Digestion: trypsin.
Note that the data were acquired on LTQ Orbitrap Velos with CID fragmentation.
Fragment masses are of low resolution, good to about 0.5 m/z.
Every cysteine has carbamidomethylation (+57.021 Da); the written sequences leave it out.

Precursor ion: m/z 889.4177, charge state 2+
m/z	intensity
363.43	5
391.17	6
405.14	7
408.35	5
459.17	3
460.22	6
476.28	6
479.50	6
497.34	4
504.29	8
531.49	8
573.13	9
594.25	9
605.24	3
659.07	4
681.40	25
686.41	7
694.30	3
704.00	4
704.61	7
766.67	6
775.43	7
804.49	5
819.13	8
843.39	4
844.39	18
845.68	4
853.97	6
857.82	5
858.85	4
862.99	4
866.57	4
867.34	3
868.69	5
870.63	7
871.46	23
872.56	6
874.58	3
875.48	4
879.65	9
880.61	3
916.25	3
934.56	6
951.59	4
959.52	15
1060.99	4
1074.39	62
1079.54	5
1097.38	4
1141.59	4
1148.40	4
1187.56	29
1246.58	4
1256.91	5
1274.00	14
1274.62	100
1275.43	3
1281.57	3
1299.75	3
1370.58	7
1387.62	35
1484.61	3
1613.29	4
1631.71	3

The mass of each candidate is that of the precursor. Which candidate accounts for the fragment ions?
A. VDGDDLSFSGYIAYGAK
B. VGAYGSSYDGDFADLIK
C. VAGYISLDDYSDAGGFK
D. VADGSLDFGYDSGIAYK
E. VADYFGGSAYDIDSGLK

C, i.e. VAGYISLDDYSDAGGFK. The b and y ion matches total 1 for A, 6 for B, 23 for C, 4 for D and 3 for E.

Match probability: 0.99
Assignments:
408.35,y4
594.25,y6
681.40,y7
844.39,y8
959.52,y9
1074.39,y10
1187.56,y11
1274.62,y12
1387.62,y13
694.30,y13^2
804.49,y15^2
504.29,b5
934.56,b9
1097.38,b10
1299.75,b12
1484.61,b15
1631.71,b16
573.13,b6-H2O
686.41,b7-H2O
1079.54,b10-H2O
1281.57,b12-H2O
476.28,a5
1275.43,y12+i